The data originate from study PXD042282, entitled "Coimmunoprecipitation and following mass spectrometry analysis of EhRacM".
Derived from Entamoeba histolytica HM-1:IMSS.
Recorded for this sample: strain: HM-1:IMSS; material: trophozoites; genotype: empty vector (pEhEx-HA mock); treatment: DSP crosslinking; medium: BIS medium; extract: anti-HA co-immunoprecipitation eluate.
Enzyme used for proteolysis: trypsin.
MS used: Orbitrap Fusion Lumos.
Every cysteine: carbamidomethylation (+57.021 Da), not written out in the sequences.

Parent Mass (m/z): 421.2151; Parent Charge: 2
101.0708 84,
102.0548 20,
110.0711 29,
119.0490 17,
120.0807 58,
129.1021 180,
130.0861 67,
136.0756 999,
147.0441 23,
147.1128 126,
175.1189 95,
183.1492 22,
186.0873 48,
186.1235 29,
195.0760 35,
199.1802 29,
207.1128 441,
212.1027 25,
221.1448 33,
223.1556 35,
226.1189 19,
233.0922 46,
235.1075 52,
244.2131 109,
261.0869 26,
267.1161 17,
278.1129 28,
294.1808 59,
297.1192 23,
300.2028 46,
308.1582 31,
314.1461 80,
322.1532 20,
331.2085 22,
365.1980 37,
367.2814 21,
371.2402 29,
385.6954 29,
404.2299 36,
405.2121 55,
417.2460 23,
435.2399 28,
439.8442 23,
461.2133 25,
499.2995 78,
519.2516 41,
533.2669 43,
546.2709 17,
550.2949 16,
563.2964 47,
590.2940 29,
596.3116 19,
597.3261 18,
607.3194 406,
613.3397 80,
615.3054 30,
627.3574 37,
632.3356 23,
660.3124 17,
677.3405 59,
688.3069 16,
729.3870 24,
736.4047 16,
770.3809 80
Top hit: AYGQQFK
How sure: near certain
Calculated monoisotopic mass: 840.4130 Da; Bond coverage: 5 of 6; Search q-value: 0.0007; Protein: Uncharacterized protein (EHI_026470, C4M5W7); Residues: 115-121; Protein's organism: Entamoeba histolytica
What each peak is: imm. Y = 136.0756, a2 = 207.1128, y5 = 607.3194, y1-H2O = 129.1021, y1 = 147.1128, imm. Q = 101.0708, y6 = 770.3809, internal-GQQ = 314.1461, y1-NH3 = 130.0861, y2 = 294.1808, imm. F = 120.0807, y3-NH3 = 405.2121, b2 = 235.1075, internal-GQ = 186.0873, y4-NH3 = 533.2669, y3-H2O = 404.2299, y5-NH3 = 590.2940, y6++ = 385.6954, internal-GQQF = 461.2133, y4 = 550.2949